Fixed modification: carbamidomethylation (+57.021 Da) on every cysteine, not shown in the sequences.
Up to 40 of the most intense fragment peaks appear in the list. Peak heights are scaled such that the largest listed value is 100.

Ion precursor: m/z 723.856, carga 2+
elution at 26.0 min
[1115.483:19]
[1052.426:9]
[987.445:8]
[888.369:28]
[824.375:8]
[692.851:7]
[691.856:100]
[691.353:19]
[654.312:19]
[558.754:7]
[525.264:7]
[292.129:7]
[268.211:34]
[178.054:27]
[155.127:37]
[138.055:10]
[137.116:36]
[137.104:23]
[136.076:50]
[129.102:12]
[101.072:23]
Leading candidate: SR(+10.01)AEAESM(+15.99)YQIK(+8.01) [0.90]
Elemental formula: C47[13C]12H97N11[15N]6O22S | Share of listed intensity explained: 72% | Cleavages seen: 5 of 11 | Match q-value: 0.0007 | From protein: Keratin, type II cytoskeletal 8 (KRT8, P05787) | Position in protein: 274-285 | Stretches of unproven order: S1-A5, S7-M8, Y9-Q10
Identified fragments:
Imm-Q: 101.07
Imm-Y: 136.08
y1-H2O+: 137.12
y1+: 155.13
y2+: 268.21
b5+: 525.26
b6+: 654.31
precursor-CH4SO++: 691.86
b8-CH4SO+: 824.38
b8+: 888.37
b9-CH4SO+: 987.45

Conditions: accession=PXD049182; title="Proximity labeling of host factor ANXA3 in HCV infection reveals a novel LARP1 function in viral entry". The peptides come from proteins digested with trypsin. Instrument: Q Exactive; fragmentation: HCD.